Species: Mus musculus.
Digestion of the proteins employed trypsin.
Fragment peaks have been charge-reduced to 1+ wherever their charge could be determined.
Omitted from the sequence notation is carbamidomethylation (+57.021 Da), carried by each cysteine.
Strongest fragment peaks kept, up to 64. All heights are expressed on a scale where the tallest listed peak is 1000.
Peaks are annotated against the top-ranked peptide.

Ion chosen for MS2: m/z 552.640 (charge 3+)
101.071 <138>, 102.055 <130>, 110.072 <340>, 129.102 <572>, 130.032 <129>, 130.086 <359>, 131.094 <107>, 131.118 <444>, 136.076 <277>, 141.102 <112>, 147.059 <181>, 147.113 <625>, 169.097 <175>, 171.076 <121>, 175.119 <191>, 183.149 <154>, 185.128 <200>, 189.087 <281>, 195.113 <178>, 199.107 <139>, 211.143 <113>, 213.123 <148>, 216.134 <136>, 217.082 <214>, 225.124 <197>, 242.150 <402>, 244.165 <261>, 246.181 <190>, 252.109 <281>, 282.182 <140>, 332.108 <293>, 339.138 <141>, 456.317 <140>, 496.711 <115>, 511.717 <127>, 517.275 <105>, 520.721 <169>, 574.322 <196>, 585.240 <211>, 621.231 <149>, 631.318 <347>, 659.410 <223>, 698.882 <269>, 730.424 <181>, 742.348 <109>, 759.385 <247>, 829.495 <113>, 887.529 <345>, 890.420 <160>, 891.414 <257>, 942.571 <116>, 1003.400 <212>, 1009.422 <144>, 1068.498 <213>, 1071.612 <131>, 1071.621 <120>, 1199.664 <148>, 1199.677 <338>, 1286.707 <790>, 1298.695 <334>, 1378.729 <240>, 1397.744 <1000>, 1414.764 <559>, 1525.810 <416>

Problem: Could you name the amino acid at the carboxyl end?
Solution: That is lysine (K).

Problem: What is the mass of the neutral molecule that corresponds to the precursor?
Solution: Neutral mass: 1654.898 Da; formula: (m/z − 1.00728) × 3.

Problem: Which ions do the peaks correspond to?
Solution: 147.113 y1; 246.181 y2; 574.322 y6; 730.424 y7; 829.495 y8; 942.571 y9; 1071.612 y10; 1199.677 y12; 1286.707 y13; 1414.764 y14; 242.150 b2; 129.102 y1-H2O; 130.086 y1-NH3; 1397.744 y14-NH3; 698.882 y14-H2O++; 1525.810 y15-NH3; 225.124 b2-NH3; 101.071 Imm-Q; 102.055 Imm-E

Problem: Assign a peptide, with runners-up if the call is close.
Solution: LQQSGAELVRPGSSVK (very high)